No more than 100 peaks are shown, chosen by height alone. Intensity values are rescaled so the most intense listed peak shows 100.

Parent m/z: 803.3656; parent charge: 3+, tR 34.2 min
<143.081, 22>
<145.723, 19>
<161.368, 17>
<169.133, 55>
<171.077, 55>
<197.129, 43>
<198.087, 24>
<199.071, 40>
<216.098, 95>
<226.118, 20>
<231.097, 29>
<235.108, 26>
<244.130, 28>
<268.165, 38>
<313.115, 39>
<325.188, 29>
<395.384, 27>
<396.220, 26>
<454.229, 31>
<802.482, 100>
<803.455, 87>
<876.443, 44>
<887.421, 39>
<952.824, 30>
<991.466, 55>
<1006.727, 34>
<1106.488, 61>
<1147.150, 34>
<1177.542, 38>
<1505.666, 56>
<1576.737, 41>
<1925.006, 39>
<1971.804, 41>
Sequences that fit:
1. NTDFSAPVAGAAEADDAAEGADKSK: high
Mods: none; Formula: C99H154N28O42; Monoisotopic mass: 2407.0775 Da; Mass error: -1.1 ppm; Matched intensity: 51%; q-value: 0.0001; Measured neutral mass: 2407.075 Da; Stretches of unproven order: N1-T2, D3-A9, G10-E13, A17-K25
Peaks accounted for:
216.098,b2
1106.488,y11
1505.666,y16
991.466,y10
169.133,internal PV-CO
876.443,y9
197.129,internal PV
199.071,b2-NH3
313.115,b3-H2O
1177.542,y12
268.165,internal APV
325.188,internal PVAG
244.130,internal DK
235.108,internal FS
198.087,b2-H2O
143.081,internal AA

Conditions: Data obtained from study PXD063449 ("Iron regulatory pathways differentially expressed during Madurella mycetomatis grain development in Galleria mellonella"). organism=Madurella mycetomatis. Experimental condition: strain: MM55; material: mycelia; treatment: iron limitation; time: 7 days; medium: iron-deplete yeast nitrogen base with glucose and glutamine, pH 6.5; extract: SDS lysate, FASP tryptic digest. The sample was digested using trypsin. The fragmentation method was HCD, and the measurements were made on Q Exactive.